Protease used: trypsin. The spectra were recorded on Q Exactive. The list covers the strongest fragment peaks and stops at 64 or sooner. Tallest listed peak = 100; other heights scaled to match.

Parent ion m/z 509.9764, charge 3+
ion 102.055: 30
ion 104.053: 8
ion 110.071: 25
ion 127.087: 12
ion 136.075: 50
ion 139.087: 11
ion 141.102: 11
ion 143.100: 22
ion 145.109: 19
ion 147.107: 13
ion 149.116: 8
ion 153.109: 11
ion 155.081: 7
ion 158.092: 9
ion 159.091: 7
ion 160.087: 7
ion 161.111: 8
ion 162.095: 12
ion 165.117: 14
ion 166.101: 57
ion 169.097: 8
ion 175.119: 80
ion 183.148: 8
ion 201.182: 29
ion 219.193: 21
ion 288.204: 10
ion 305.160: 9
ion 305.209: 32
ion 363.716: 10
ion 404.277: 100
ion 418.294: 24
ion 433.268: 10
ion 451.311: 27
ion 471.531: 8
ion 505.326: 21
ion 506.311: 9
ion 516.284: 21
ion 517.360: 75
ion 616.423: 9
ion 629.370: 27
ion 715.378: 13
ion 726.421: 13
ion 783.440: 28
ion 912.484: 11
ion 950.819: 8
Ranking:
- [+304.2054]-VLVEGPLNNLR (near certain, 99%)
Mods: an iTRAQ 8-plex tag on the N-terminus
Chemical formula: C61[13C]7H118N19[15N]O19
Share of listed intensity explained: 50%
Identified fragments: 102.055 immonium E; 127.087 int GP-CO; 155.081 int GP; 158.092 y1-NH3; 175.119 y1; 288.204 y2; 305.209 whole tag; 363.716 y6++; 404.277 b1; 516.284 y4; 517.360 b2; 616.423 b3; 629.370 y5; 726.421 y6; 783.440 y7; 912.484 y8